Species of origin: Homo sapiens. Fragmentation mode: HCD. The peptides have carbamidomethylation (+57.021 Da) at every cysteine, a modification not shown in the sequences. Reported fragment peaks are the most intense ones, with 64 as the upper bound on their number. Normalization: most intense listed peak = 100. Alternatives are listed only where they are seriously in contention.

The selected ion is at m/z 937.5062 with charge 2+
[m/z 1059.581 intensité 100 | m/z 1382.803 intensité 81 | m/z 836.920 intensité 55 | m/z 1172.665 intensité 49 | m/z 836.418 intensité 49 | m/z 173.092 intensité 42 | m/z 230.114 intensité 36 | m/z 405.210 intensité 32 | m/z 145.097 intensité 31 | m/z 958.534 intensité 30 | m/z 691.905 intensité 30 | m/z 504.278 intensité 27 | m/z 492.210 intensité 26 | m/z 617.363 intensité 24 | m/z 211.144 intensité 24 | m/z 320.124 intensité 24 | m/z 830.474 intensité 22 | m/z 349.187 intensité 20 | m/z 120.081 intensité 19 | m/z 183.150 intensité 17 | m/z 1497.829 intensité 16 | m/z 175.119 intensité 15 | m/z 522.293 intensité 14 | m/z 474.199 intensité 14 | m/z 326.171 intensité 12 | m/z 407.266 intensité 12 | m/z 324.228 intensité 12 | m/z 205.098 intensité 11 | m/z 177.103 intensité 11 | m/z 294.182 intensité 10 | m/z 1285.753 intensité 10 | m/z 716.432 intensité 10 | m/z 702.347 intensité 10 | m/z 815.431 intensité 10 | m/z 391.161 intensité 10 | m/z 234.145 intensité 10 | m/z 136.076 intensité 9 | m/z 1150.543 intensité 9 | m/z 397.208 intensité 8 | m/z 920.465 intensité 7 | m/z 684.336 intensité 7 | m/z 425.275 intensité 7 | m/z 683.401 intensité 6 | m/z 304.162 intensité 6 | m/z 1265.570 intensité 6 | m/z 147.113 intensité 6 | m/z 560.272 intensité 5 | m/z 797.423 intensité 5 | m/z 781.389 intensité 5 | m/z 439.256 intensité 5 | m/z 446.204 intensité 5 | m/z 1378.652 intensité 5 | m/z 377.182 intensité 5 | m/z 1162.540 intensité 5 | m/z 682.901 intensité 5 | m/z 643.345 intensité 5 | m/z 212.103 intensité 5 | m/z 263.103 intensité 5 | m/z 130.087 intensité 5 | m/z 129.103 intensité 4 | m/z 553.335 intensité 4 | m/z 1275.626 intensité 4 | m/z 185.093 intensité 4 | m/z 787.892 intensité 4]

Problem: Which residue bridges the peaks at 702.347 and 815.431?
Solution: The distance between the peaks is 113.084, which fits the residue mass of leucine or isoleucine (L/I), 113.084.

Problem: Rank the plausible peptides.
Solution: TAGFDPLLTQNVIVTER, firm

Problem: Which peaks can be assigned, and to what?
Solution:
120.081	imm. F
145.097	a2
173.092	b2
175.119	y1
177.103	int. GF-CO
183.150	int. PL-CO
205.098	int. GF
211.144	int. PL
212.103	b3-H2O
230.114	b3
263.103	int. FD
304.162	y2
320.124	int. GFD
324.228	int. PLL
326.171	int. DPL
349.187	a4
377.182	b4
391.161	int. AGFD
405.210	y3
425.275	int. PLLT
439.256	int. DPLL
474.199	b5-H2O
492.210	b5
504.278	y4
553.335	int. PLLTQ
617.363	y5
682.901	y12-H2O^2+
683.401	y12-H2O^2+ 13C
684.336	b7-H2O
691.905	y12^2+
702.347	b7
716.432	y6
797.423	b8-H2O
815.431	b8
830.474	y7
958.534	y8
1059.581	y9
1172.665	y10
1285.753	y11
1382.803	y12
1497.829	y13

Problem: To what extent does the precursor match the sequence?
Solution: The calculated m/z comes out at 937.5045, for an error of +1.8 ppm.

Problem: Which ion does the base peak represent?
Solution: The peak at m/z 1059.581 is y9: the last 9 residues (TQNVIVTER), charge 1+.

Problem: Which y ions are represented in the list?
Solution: y1, y2, y3, y4, y5, y6, y7, y8, y9, y10, y11, y12 and y13.

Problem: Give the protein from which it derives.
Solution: Desmoglein-3 (DSG3, P32926), residues 948 to 964.